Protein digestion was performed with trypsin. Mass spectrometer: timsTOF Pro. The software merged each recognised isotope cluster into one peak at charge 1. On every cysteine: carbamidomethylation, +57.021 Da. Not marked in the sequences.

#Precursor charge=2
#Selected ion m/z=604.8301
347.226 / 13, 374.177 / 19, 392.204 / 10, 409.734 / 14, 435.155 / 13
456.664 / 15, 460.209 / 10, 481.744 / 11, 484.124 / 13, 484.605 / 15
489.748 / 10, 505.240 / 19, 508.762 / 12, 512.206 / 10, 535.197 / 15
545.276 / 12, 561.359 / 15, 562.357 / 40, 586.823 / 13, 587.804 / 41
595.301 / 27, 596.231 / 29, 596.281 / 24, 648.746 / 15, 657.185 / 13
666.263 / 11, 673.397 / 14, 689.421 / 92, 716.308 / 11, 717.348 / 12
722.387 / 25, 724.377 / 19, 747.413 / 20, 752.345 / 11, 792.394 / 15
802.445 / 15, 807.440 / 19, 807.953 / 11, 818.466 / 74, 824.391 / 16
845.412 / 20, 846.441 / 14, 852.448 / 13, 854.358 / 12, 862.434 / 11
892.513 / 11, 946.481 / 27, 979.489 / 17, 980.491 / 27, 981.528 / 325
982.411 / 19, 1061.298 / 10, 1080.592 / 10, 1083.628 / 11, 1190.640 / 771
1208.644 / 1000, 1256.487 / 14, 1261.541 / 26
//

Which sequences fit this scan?
QVYEQK[hydroxyisobutyryl]SLK
Confidence: very likely, 90%
Other candidates: none found

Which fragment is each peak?
y7 = 981.528; y5 = 689.421; y6 = 818.466; b6-NH3 = 845.412; b3-NH3 = 374.177; y4 = 561.359; y6++ = 409.734; y3 = 347.226; b6 = 862.434; y8 = 1080.592

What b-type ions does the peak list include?
b6.

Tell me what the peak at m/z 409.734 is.
It is y6++ at m/z 409.734: the last 6 residues (EQKSLK), charge 2+.